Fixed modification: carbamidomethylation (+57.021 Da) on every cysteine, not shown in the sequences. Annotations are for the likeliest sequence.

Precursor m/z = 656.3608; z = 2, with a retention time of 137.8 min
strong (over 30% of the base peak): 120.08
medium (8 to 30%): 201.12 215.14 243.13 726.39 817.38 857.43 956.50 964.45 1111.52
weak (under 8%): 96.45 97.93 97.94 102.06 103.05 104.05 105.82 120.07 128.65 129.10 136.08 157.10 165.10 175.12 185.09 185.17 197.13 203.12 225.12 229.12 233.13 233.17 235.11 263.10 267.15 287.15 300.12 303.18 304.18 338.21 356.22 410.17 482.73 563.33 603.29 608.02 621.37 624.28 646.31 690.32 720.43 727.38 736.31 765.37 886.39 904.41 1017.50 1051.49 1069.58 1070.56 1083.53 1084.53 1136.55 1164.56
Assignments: 175.12 is y1 +R; 303.18 is y2 +Q; 563.33 is y4 +FL; 726.39 is y5 +Y; 857.43 is y6 +M; 956.50 is y7 +V; 1069.58 is y8 +L; 243.13 is b2 +EL; 356.22 is b3 +L; 225.12 is b2-H2O; 338.21 is b3-H2O; 102.06 is a1; 215.14 is a2; 104.05 is imm(M); 120.08 is imm(F); 136.08 is imm(Y)
Proposed peptide: ELLVMYFLQR
P(correct): 0.99
Mods: none; Chemical formula: C62H98N14O15S; Precursor error: +1.0 ppm; Bonds covered: 7 of 9; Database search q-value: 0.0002; Source protein: Uncharacterized protein (NEMVEDRAFT_v1g36808, A7S1M6); Organism: Nematostella vectensis; Residues the ladder does not order: E1-L2, F7-L8

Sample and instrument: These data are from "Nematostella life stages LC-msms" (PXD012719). The sample comes from Nematostella vectensis. The proteins were cleaved with trypsin. Peptides were fragmented with HCD and the spectra were recorded on Q Exactive.